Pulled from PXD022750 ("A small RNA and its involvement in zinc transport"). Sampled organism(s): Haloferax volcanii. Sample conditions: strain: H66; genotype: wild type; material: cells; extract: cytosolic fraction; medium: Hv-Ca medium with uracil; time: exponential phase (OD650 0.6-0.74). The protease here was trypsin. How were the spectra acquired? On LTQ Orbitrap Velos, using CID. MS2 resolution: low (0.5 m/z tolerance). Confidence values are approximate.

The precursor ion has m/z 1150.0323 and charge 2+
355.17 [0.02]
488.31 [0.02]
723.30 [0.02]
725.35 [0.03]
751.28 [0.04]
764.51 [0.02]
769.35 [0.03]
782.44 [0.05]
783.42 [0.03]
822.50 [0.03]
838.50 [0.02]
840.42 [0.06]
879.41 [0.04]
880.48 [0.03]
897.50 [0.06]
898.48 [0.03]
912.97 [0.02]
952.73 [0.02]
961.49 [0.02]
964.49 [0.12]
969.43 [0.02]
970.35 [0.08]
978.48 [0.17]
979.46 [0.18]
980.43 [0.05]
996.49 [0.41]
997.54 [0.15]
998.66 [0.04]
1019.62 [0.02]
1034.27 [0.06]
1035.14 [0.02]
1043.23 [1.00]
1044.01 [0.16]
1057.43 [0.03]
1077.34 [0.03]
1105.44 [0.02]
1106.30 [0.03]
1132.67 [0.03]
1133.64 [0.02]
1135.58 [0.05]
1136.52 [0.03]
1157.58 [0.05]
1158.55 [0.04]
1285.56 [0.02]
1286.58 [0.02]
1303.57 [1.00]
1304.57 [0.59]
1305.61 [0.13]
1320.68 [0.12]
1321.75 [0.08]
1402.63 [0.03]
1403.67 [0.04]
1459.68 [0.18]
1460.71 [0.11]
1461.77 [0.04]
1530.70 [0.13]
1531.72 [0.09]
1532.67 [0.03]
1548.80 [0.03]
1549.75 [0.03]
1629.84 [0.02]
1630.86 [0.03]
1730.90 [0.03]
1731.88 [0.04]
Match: DVPAGETVAGVPARPMSGDETDGA [99%]
Elemental formula: C94H151N27O38S | Error: +2.9 ppm | Intensity explained: 76% | From protein: Acyltransferase (JK351_09800, A0A8T5C0X3) | Residues: 157-180 | Measured neutral mass: 2298.050 Da | Residues whose order the peaks leave open: D1-V2, P3-E6, P12-A13, P15-M16, S17-A24
What each peak is: a4+ 355.17, b8+ 769.35, b9-H2O+ 822.50, b9+ 840.42, b10-H2O+ 879.41, b10-H2O+ isotope 880.48, b10+ 897.50, b10+ isotope 898.48, b11-H2O+ 978.48, y10+ 979.46, y10+ isotope 980.43, b11+ 996.49, b11+ isotope 997.54, y22++ 1043.23, y11+ 1135.58, y11+ isotope 1136.52, y13-H2O+ 1285.56, y13+ 1303.57, y13+ isotope 1304.57, b14+ 1320.68, b14+ isotope 1321.75, y14+ 1402.63, y15+ 1459.68, y15+ isotope 1460.71, y16+ 1530.70, b16+ 1548.80, b16+ isotope 1549.75, y17+ 1629.84, y18+ 1730.90